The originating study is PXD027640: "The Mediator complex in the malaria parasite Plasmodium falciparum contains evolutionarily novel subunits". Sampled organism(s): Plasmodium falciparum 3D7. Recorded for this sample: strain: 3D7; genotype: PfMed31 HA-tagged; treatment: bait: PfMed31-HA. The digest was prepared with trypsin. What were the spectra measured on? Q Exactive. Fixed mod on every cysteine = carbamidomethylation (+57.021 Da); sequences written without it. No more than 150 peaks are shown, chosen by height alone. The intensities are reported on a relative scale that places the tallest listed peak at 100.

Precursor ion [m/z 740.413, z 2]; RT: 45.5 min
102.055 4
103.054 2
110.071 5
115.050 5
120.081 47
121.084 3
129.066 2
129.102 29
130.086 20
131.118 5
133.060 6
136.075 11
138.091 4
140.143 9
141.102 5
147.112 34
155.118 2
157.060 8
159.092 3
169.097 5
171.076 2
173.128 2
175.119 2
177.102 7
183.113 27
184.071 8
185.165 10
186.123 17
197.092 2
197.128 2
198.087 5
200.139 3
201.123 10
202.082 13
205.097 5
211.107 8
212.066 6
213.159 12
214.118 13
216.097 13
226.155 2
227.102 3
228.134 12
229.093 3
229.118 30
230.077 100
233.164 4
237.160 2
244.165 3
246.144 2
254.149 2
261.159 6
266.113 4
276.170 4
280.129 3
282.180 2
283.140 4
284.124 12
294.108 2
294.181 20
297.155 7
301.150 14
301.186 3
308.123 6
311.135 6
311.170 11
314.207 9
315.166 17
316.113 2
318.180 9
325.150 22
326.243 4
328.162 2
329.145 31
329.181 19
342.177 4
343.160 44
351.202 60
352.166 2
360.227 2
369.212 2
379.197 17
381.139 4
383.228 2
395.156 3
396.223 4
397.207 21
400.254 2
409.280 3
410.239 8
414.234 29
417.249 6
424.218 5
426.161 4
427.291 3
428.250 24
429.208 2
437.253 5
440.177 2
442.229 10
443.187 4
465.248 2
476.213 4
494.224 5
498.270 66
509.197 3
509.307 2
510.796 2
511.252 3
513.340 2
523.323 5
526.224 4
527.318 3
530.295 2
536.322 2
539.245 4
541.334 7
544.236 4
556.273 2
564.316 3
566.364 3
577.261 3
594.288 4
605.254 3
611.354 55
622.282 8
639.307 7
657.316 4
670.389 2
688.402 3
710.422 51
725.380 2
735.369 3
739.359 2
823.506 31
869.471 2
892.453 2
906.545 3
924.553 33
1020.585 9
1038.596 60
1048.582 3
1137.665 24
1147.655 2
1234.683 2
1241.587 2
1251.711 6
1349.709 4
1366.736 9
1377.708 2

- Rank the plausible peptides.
  LN(deam)NVNTIVLFGFK (probable); else LNN(deam)VNTIVLFGFK (unlikely)
Localization is not certain.

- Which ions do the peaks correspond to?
  120.081,immonium F
121.084,immonium F+i
129.102,y1-18
130.086,y1-17
147.112,y1
177.102,int(FG-28)
185.165,int(IV-28)
186.123,int(NV-28)
198.087,int(NT-18)
201.123,a2
202.082,int(N(deam)N-28)
205.097,int(FG)
211.107,b2-18
213.159,int(IV)
214.118,int(NV)
216.097,int(NT)
229.118,b2
230.077,int(N(deam)N)
233.164,int(LF-28)
261.159,int(LF)
276.170,y2-18
294.181,y2
311.170,int(NTI-18)
314.207,int(TIV)
315.166,a3
318.180,int(LFG)
325.150,b3-18
326.243,int(IVL)
328.162,int(NVN)
329.145,int(N(deam)NV)
329.181,int(NTI)
343.160,b3
351.202,y3
352.166,int(FGF)
360.227,int(VLF)
414.234,a4
417.249,int(VLFG)
424.218,b4-18
427.291,int(TIVL)
428.250,int(VNTI)
429.208,int(NVNT)
442.229,b4
443.187,int(N(deam)NVN)
465.248,int(LFGF)
498.270,y4
510.796,y9-18(2+)
539.245,b5-17
556.273,b5
611.354,y5
639.307,b6-18
657.316,b6
710.422,y6
823.506,y7
869.471,b8
906.545,y8-18
924.553,y8
1020.585,y9-18
1038.596,y9
1137.665,y10
1234.683,y11-17
1251.711,y11
1349.709,y12-17
1366.736,y12

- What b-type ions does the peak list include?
  b2, b3, b4, b5, b6 and b8.

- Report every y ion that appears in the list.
  y1, y2, y3, y4, y5, y6, y7, y8, y9, y10, y11 and y12.